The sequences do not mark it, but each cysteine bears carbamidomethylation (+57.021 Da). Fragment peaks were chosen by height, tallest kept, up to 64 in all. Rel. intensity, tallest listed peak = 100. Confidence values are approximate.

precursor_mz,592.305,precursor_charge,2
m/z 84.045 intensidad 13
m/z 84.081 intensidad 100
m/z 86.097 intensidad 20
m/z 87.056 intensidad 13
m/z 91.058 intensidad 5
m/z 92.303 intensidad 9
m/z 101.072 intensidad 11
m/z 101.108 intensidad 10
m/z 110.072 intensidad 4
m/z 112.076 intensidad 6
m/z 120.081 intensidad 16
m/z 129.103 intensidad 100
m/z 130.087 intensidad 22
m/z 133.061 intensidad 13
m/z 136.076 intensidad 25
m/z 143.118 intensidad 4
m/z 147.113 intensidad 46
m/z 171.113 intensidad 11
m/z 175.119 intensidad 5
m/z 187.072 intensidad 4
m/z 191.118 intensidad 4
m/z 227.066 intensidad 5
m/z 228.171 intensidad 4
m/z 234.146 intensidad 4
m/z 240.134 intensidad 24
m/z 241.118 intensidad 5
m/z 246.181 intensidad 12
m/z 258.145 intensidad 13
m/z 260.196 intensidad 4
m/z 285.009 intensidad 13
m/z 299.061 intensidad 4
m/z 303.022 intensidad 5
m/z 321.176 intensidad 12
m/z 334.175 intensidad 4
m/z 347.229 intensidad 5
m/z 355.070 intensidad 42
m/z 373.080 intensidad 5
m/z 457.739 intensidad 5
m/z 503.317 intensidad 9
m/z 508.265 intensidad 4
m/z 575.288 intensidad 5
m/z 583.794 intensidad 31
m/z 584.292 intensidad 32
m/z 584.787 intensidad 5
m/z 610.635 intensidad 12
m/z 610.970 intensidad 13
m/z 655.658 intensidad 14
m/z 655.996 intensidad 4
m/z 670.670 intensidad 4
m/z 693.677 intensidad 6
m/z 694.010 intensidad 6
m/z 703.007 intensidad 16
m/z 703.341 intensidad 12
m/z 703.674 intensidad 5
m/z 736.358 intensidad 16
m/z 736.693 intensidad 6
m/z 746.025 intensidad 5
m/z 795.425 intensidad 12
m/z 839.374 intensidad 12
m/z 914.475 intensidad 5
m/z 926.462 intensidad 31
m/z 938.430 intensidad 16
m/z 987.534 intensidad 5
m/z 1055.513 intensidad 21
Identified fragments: 147.113 y1 +K, 246.181 y2 +V, 503.317 y5 +SAV, 795.425 y7 +YE, 926.462 y8 +M, 1055.513 y9 +E, 258.145 b2 +KE, 938.430 b8, 129.103 y1-H2O, 130.087 y1-NH3, 228.171 y2-H2O, 240.134 b2-H2O, 241.118 b2-NH3, 101.108 a1, 583.794 parent-NH3++, 84.045 E-H2O immonium, 84.081 K-NH3 immonium, 136.076 Y immonium, 584.292 parent-NH3++ 13C
Likeliest peptide: KEMYESAVVK
Confidence: confident, 99%
Alternatives: nothing close
Modified residues: none; Molecular formula: C52H86N12O17S; Explained intensity: 57%; Bond coverage: 6 of 9; Order not shown by the fragments: Y4-E5, S6-V8

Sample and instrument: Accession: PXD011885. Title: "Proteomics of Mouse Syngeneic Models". The biological source of the sample is Mus musculus. Lysis in 100 mM sodium carbonate; 20,000 g pellet as membrane fraction solubilised in RIPA; FASP digestion with trypsin/LysC; nano-LC C18 EASY-Spray column on Q Exactive, label-free (LFQ). Recorded for this sample: strain: EMT6; tumor type: breast cancer; extract: membrane-enriched fraction. The digestion used trypsin. Spectra from Q Exactive, fragmentation method HCD.